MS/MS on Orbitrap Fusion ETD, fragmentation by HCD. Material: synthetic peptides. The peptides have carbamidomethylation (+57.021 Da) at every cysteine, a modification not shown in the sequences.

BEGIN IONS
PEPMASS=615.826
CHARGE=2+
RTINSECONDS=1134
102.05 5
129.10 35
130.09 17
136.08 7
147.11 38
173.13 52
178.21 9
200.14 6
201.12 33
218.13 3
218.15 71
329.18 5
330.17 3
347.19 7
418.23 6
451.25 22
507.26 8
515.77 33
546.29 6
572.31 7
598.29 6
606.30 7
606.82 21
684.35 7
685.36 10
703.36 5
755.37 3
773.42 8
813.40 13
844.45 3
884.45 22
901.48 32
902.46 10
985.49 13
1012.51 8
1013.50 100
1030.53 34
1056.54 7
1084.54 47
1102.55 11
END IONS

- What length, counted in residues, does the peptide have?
  13 residues.

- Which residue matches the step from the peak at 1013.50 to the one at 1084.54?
  A difference of 71.04 is observed; it matches alanine (A), residue mass 71.04.

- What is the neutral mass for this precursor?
  1229.637 Da, found by subtracting 1.00728 from the m/z and multiplying the difference by 2.

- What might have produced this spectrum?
  SLEGAARGAAEAK [99%]

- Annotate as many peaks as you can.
  102.05 -> imm(E); 129.10 -> y1-H2O; 130.09 -> y1-NH3; 147.11 -> y1; 173.13 -> a2; 200.14 -> y2-H2O; 201.12 -> b2; 218.15 -> y2; 329.18 -> y3-H2O; 330.17 -> b3; 347.19 -> y3; 418.23 -> y4; 451.25 -> y10++; 507.26 -> b11++; 515.77 -> y11++; 546.29 -> y6; 572.31 -> y12++; 606.82 -> precursor-H2O++; 685.36 -> b7; 773.42 -> y8; 844.45 -> y9; 884.45 -> b10; 901.48 -> y10; 985.49 -> a11; 1012.51 -> y11-H2O; 1013.50 -> b11; 1030.53 -> y11; 1056.54 -> a12; 1084.54 -> b12

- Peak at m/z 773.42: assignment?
  m/z 773.42 is y8: the last 8 residues (ARGAAEAK), charge 1+.

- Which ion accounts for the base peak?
  The peak at m/z 1013.50 is assigned to b11, which represents the first 11 residues (SLEGAARGAAE), charge 1+.

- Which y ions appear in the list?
  y1, y2, y3, y4, y6, y8, y9, y10, y11 and y12.

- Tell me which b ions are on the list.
  b2, b3, b7, b10, b11 and b12.